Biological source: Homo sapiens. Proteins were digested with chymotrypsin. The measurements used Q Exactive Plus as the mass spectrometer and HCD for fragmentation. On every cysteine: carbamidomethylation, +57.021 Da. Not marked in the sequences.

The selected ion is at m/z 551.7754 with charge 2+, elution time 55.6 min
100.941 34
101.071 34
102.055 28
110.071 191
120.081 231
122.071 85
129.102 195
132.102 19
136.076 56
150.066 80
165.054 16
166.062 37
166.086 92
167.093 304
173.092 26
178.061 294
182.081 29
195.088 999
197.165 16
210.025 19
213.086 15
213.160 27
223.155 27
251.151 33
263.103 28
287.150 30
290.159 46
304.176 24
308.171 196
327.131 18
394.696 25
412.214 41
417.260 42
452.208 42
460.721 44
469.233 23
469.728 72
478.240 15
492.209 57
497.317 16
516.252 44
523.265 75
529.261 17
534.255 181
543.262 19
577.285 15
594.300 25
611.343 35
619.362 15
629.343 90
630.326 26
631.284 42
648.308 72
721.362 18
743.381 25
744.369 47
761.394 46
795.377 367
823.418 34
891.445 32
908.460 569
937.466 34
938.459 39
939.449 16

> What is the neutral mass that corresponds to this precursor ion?
Evaluating 2 × (m/z − 1.00728) gives 1101.536 Da.

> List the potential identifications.
GHLFRPDNF
Posterior probability: 99%

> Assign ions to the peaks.
immonium H at 110.071 | immonium F at 120.081 | y1 at 166.086 | a2 at 167.093 | b2 at 195.088 | int(PD) at 213.086 | int(HL-CO) at 223.155 | int(HL) at 251.151 | y2-NH3 at 263.103 | b3-H2O at 290.159 | int(FR) at 304.176 | b3 at 308.171 | int(PDN) at 327.131 | b7++ at 412.214 | int(LFR) at 417.260 | b8-NH3++ at 460.721 | b8++ at 469.233 | y4 at 492.209 | int(FRPD) at 516.252 | y8++ at 523.265 | precursor-NH3++ at 543.262 | b5 at 611.343 | y5-NH3 at 631.284 | y5 at 648.308 | y6 at 795.377 | b7 at 823.418 | y7-NH3 at 891.445 | y7 at 908.460 | b8 at 937.466

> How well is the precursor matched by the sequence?
theoretical_mz=551.7751; error=+0.6 ppm.

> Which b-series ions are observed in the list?
b2, b3, b5, b7 and b8.

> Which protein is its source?
Tubulin beta-3 chain (TUBB3, Q13509), residues 82 to 90.